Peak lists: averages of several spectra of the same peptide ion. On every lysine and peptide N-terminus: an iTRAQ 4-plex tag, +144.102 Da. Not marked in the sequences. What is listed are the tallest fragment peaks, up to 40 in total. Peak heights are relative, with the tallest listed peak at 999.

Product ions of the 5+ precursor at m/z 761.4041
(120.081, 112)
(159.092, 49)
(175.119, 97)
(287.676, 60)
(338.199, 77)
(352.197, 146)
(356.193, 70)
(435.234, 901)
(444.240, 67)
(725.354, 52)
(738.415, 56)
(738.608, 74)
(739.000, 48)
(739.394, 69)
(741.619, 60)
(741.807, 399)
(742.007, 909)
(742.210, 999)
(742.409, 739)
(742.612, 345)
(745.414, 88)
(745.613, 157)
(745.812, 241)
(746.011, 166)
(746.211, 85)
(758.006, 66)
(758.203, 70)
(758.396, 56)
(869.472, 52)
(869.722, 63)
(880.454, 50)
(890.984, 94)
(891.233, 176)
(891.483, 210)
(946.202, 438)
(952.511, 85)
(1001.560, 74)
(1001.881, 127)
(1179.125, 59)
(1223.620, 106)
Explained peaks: 742.210 is p-H3PO4^5 2nd isotope, 742.007 is p-H3PO4^5 isotope, 435.234 is b7-H3PO4++, 742.409 is p-H3PO4^5 3rd isotope, 946.202 is y25+++, 741.807 is p-H3PO4^5, 352.197 is b5++, 120.081 is imm(F), 1223.620 is y10, 175.119 is y1, 952.511 is y17++, 758.203 is p-NH3^5 isotope, 356.193 is y3-NH3, 758.006 is p-NH3^5, 287.676 is b4++, 1179.125 is y21++, 758.396 is p-NH3^5 2nd isotope, 869.472 is b7-H3PO4, 159.092 is imm(W)
Top candidate: SVSREPS(+79.97)PILRPNLEGSGLLPRPVFSWSFPTR
ID confidence: very likely, 85%
Modified residues: phosphorylation on S7; Chemical formula: C167[13C]3H269N47[15N]O49P; Bond coverage: 7 of 31; Protein's organism: Mus musculus

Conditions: The specimen is from Mus musculus. The fragmentation method was HCD.